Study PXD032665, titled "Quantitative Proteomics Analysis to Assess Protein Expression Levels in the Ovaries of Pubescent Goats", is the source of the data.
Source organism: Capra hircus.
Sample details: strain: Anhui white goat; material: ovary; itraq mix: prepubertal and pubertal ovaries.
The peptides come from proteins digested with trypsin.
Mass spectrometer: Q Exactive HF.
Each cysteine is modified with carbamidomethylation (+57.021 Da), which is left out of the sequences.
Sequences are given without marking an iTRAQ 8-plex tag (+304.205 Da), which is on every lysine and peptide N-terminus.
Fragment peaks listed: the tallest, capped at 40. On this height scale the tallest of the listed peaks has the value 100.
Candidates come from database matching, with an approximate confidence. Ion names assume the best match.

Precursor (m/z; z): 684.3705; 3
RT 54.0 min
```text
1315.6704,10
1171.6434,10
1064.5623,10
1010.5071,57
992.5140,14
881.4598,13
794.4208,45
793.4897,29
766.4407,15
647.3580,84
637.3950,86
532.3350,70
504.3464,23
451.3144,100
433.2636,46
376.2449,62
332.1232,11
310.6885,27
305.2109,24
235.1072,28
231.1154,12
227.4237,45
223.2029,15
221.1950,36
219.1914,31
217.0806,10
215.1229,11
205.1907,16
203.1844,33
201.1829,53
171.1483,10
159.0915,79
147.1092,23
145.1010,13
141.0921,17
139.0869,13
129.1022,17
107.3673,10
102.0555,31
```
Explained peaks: {"y1": 451.3144, "y2": 637.3950, "y4": 793.4897, "b1": 376.2449, "b2": 433.2636, "b3": 532.3350, "b4": 647.3580, "b5": 794.4208, "b6": 881.4598, "b7": 1010.5071, "b10": 1315.6704, "y2-NH3^2": 310.6885, "b7-H2O": 992.5140, "a3": 504.3464, "int(SE)": 217.0806, "int(FS)": 235.1072, "immonium E": 102.0555, "immonium W": 159.0915, "whole tag": 305.2109}
Leading candidate: AGVN[+0.9840]FSEFTGVWK - 99%
Theoretical neutral mass: 2050.0985 Da | Intensity explained: 68% | Bond coverage: 11 of 12 | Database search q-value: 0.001 | Order not fixed by the main ion series: F8-T9